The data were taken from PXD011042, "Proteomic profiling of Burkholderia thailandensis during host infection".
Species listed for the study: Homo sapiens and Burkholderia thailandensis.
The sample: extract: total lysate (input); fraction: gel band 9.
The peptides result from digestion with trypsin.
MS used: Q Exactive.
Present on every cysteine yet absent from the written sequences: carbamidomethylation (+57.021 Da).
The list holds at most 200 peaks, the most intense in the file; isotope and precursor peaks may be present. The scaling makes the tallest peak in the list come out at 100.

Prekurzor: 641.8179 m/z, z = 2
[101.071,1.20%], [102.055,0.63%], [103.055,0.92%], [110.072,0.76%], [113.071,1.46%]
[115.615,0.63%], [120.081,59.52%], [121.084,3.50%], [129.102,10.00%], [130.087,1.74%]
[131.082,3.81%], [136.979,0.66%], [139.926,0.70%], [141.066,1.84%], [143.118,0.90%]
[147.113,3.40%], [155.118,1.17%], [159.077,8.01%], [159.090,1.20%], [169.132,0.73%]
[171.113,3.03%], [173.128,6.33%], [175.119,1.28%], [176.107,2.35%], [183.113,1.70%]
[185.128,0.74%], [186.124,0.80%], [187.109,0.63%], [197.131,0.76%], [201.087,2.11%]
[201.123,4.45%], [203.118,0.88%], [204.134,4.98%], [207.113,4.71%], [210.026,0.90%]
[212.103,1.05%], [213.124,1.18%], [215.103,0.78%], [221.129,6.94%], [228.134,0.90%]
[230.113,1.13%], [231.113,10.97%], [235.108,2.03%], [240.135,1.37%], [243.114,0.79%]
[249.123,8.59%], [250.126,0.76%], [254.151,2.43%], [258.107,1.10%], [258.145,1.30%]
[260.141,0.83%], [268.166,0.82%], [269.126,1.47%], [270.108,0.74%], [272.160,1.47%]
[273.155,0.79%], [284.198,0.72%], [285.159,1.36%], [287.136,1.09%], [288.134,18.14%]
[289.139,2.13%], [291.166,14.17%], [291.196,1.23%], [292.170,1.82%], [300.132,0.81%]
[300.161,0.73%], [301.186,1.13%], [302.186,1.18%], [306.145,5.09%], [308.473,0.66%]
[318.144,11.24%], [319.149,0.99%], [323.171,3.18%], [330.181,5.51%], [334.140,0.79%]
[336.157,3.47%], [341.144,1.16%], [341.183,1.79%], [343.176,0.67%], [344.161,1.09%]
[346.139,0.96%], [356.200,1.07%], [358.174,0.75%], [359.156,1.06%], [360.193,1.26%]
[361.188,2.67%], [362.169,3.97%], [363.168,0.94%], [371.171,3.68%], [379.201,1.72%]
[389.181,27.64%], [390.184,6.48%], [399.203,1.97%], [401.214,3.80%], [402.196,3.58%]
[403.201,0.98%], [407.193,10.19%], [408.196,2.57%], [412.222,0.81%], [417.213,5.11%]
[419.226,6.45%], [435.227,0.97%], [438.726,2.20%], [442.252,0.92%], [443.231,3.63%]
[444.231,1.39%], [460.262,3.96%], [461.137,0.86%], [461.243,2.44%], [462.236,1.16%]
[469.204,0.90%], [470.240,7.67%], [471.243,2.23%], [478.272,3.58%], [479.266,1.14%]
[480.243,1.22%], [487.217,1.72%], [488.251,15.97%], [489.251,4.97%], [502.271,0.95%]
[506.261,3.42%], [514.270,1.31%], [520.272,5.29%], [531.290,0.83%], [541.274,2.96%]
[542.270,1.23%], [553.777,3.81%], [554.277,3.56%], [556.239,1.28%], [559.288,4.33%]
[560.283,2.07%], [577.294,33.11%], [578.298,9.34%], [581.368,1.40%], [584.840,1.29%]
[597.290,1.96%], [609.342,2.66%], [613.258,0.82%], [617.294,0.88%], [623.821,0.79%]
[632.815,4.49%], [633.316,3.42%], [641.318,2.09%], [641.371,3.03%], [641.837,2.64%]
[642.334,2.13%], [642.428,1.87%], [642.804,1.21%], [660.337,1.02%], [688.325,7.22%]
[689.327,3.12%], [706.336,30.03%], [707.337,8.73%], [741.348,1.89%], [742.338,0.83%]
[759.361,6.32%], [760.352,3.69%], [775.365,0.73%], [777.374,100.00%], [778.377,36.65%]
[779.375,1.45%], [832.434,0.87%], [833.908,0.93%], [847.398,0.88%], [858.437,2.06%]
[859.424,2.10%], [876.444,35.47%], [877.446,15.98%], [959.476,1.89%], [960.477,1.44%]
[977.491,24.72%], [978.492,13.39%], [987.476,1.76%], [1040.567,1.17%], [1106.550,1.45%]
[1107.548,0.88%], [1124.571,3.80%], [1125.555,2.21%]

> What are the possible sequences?
ASFTVAEGTQSGK
Chance of being right: 0.99

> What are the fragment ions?
y1 147.113 | y2 204.134 | y3 291.166 | y4 419.226 | y5 520.272 | y8 777.374 | y9 876.444 | y9(2+) 438.726 | y10 977.491 | y11 1124.571 | b2 159.077 | b3 306.145 | b4 407.193 | b5 506.261 | b6 577.294 | b7 706.336 | y1-H2O 129.102 | y1-NH3 130.087 | y2-H2O 186.124 | y2-NH3 187.109 | y3-H2O 273.155 | y4-H2O 401.214 | y4-NH3 402.196 | y8-H2O 759.361 | y8-NH3 760.352 | y9-H2O 858.437 | y9-NH3 859.424 | y10-H2O 959.476 | y10-H2O(2+) 480.243 | y11-H2O 1106.550 | y11-H2O(2+) 553.777 | y12-H2O(2+) 597.290 | b2-H2O 141.066 | b3-H2O 288.134 | b4-H2O 389.181 | b5-H2O 488.251 | b6-H2O 559.288 | b7-H2O 688.325 | a2 131.082 | a4 379.201 | precursor-H2O(2+) 632.815 | int VA-CO 143.118 | int VA 171.113 | int TV-CO 173.128 | int TV-H2O 183.113 | int AE 201.087 | int TV 201.123 | int SF-CO 207.113 | int TQ-H2O 212.103 | int FT-CO 221.129 | int TQ 230.113 | int FT-H2O 231.113 | int SF 235.108 | int FT 249.123 | int TVA-H2O 254.151 | int AEG 258.107 | int GTQ-H2O 269.126 | int TVA 272.160 | int GTQ 287.136 | int SFT-H2O 318.144 | int SFT 336.157 | int AEGT 359.156 | int SFTV 435.227 | imm(Q) 101.071 | imm(E) 102.055 | imm(F) 120.081 | imm(F) iso1 121.084 | int FT iso1 250.126 | b3-H2O iso1 289.139 | y3 iso1 292.170 | int SFT-H2O iso1 319.149 | b4-H2O iso1 390.184 | y4-NH3 iso1 403.201 | b4 iso1 408.196 | b5-H2O iso1 489.251 | y11-H2O(2+) iso1 554.277 | b6 iso1 578.298 | precursor-H2O(2+) iso1 633.316 | b7-H2O iso1 689.327 | b7 iso1 707.337 | y8 iso1 778.377 | y8 iso2 779.375 | y9 iso1 877.446 | y10-H2O iso1 960.477 | y10 iso1 978.492 | y11-H2O iso1 1107.548

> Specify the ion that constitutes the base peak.
What appears at m/z 777.374 is y8, namely the last 8 residues (AEGTQSGK), charge 1+.

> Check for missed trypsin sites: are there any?
Zero.

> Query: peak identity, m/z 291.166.
The peak at m/z 291.166 comes from y3, that is, the last 3 residues (SGK), charge 1+.

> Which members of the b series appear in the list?
b2, b3, b4, b5, b6 and b7.